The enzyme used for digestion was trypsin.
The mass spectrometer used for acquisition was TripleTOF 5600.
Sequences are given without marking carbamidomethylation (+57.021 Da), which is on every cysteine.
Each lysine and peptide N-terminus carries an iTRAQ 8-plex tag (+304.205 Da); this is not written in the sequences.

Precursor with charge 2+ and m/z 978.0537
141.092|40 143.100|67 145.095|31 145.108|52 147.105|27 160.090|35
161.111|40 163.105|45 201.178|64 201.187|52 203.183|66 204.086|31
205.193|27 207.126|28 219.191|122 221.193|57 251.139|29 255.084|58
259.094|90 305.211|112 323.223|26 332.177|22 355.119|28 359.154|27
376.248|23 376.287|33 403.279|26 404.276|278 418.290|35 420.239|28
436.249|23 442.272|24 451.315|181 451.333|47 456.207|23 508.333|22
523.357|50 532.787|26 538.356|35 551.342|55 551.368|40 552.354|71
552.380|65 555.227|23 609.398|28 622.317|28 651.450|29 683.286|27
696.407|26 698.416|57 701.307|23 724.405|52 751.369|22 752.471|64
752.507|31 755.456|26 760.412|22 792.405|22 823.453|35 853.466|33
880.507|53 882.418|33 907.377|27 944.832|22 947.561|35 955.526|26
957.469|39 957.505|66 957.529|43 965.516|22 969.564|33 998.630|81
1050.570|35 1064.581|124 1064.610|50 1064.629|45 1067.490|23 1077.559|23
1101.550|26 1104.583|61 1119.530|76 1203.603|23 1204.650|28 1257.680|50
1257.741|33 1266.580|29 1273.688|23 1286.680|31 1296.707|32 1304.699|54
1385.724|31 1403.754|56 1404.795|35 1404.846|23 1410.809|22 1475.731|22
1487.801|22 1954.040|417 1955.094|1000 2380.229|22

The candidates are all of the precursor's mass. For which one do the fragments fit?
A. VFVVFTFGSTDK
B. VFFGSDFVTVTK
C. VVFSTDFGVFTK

(B)
Count the b and y ions that match: 4 for A, 12 for B and 3 for C.

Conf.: confident
Identified fragments: 451.315: y1, 752.471: y4, 998.630: y6, 1257.680: y9, 1404.795: y10, 404.276: b1, 551.342: b2, 698.416: b3, 957.505: b6, 1104.583: b7, 1304.699: b9, 1403.754: b10, 1286.680: b9-H2O, 1385.724: b10-H2O, 376.287: a1, 523.357: a2, 969.564: precursor-NH3²⁺, 305.211: intact tag